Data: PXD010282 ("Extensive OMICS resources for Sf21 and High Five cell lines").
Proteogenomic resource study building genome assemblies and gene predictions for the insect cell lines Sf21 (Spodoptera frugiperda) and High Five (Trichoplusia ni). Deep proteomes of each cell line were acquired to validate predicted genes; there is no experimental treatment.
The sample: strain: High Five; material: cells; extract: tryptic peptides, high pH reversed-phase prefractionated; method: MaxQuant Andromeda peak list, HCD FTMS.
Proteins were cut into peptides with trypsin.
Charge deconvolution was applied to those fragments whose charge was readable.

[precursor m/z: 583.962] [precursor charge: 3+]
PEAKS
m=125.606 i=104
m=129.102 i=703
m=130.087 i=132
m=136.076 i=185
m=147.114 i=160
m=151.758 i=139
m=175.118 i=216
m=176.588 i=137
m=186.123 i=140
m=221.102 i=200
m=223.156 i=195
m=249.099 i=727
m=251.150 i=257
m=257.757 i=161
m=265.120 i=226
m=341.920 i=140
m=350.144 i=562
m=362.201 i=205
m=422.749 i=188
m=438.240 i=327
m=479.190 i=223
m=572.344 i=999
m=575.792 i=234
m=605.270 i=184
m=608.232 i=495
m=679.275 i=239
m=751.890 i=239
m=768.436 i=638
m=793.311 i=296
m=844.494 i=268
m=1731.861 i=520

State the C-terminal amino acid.
Residue: lysine (K).

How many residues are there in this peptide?
It has 17 residues.

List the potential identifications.
(pyro)-QHTEEAGGLSGKPLTNK
Reliability: firm
Not ruled out: none close

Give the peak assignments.
- 129.102: y1-18
- 130.087: y1-17
- 147.114: y1
- 186.123: internal-GK
- 221.102: a2
- 249.099: b2
- 350.144: b3
- 362.201: y3
- 422.749: y8^2
- 479.190: b4
- 572.344: y5
- 608.232: b5
- 679.275: b6
- 793.311: b8
- 844.494: y8

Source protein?
Dihydroorotate dehydrogenase (quinone), mitochondrial (LOC113497949, A0A7E5VZR1, Trichoplusia ni), residues 293 to 309.

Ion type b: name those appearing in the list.
b2, b3, b4, b5, b6 and b8.

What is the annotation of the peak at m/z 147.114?
mz=147.114; ion=y1; description=the last residue (K), charge 1+

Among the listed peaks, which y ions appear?
y1, y3, y5 and y8.